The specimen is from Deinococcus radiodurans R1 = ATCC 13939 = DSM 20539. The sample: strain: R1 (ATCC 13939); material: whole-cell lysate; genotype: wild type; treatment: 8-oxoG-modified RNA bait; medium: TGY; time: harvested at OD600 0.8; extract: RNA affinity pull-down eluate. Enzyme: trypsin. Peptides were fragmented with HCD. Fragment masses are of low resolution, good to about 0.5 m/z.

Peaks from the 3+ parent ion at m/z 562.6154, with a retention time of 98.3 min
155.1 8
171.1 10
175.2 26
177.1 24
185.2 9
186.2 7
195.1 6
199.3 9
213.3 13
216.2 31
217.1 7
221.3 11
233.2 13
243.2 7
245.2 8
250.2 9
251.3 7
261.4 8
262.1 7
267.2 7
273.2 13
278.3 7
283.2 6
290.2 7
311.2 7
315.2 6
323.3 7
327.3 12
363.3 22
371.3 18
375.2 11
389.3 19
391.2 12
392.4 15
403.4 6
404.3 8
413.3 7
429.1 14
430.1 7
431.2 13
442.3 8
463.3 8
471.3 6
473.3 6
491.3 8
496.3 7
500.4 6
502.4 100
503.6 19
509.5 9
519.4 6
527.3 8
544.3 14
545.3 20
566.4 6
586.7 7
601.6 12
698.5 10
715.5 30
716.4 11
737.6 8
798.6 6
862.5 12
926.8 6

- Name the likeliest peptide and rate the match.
  TNFINYAM(ox)NVIVDR
Posterior probability: 0.99
Other candidates: -

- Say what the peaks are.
  502.4 y(4) | 216.2 b(2) | 715.5 y(6) | 175.2 y(1) | 363.3 b(3) | 503.6 y(4) M+1 | 389.3 y(3) | 273.2 y(2)-NH3 | 862.5 y(7) | 601.6 y(5) | 716.4 y(6) M+1 | 698.5 y(6)-NH3 | 290.2 y(2)